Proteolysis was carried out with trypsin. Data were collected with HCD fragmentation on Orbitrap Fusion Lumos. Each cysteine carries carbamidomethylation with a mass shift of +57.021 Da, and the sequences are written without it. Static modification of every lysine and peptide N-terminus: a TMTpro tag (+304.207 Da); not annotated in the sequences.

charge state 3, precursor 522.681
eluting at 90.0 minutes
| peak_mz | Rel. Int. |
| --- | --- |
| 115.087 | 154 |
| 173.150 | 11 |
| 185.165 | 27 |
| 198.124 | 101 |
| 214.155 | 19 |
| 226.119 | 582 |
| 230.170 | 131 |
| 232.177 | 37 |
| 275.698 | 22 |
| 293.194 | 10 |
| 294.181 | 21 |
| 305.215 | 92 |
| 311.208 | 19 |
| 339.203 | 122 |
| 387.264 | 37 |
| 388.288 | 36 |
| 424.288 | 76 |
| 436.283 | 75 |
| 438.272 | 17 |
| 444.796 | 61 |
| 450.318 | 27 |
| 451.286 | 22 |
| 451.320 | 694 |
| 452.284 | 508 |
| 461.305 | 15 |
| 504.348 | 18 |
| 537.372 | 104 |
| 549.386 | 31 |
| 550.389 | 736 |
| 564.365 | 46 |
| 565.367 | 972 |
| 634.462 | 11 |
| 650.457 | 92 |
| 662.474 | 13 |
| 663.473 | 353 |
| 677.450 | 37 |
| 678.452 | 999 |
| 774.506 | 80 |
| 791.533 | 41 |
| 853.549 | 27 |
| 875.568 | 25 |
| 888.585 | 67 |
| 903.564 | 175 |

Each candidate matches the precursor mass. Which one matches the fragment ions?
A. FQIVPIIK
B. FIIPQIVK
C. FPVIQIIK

FIIPQIVK, labeled B.

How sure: secure
Fragment matches: 198.124 (int PQ-28) | 226.119 (int PQ) | 275.698 (y2^2) | 305.215 (cleaved tag) | 339.203 (int IPQ) | 424.288 (a1) | 436.283 (y5-17^2) | 438.272 (int PQIV) | 444.796 (y5^2) | 451.320 (y1) | 452.284 (b1) | 537.372 (a2) | 550.389 (y2) | 565.367 (b2) | 650.457 (a3) | 663.473 (y3) | 678.452 (b3) | 774.506 (y4-17) | 791.533 (y4) | 875.568 (a5) | 888.585 (y5) | 903.564 (b5)